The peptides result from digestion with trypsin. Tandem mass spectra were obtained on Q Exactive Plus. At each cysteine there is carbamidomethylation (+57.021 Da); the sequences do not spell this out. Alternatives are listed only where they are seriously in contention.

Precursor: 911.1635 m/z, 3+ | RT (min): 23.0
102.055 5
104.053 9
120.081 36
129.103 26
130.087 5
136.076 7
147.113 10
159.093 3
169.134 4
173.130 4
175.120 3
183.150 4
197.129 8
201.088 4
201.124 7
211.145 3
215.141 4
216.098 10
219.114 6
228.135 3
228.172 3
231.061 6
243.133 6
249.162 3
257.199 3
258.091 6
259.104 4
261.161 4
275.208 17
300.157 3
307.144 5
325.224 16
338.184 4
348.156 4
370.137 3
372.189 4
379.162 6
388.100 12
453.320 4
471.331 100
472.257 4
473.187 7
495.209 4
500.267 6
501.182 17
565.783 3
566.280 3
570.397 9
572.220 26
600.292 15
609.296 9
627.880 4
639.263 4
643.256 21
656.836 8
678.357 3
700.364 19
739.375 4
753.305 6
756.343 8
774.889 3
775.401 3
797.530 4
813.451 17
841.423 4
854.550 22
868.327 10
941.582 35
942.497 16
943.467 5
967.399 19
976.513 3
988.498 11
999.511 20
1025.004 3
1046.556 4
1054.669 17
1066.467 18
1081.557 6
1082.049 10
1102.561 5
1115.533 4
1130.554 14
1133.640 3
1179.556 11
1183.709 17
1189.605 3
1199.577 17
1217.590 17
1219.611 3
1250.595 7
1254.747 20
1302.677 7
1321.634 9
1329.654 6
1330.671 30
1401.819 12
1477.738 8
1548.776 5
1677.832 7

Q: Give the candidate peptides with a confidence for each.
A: SRDIEVLEGMSLFAELSGNLVPVKK
Confidence in the match: secure

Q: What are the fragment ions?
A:
147.113: y1
275.208: y2
471.331: y4
570.397: y5
797.530: y7
854.550: y8
941.582: y9
1054.669: y10
1183.709: y11
1254.747: y12
627.880: y12++
1401.819: y13
472.257: b4
700.364: b6
813.451: b7
942.497: b8
999.511: b9
500.267: b9++
1130.554: b10
565.783: b10++
1217.590: b11
609.296: b11++
1330.671: b12
1477.738: b13
739.375: b13++
1548.776: b14
774.889: b14++
1677.832: b15
1025.004: b19++
1081.557: b20++
129.103: y1-H2O
130.087: y1-NH3
257.199: y2-H2O
453.320: y4-H2O
1199.577: b11-H2O
600.292: b11-H2O++
656.836: b12-H2O++
1102.561: a10
1302.677: a12
169.134: int(VP-CO)
173.130: int(SL-CO)
197.129: int(VP)
201.088: int(AE)
201.124: int(SL)
215.141: int(IE-CO)
219.114: int(FA)
228.135: int(NL)
228.172: int(VK)
243.133: int(IE)
259.104: int(SGN)
261.161: int(LF)
300.157: int(LEG)
325.224: int(PVK)
348.156: int(FAE)
372.189: int(LSGN)
102.055: E immonium
104.053: M immonium
120.081: F immonium
566.280: b10++ 13C

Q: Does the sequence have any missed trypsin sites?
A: 2 left uncut: after R2 and K24.

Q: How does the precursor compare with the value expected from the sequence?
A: The deviation from the calculated m/z of 911.1615 is +2.2 ppm.

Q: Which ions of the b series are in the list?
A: b4, b6, b7, b8, b9, b10, b11, b12, b13, b14, b15, b19 and b20.

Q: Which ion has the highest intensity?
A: It is y4 at m/z 471.331: the last 4 residues (PVKK), charge 1+.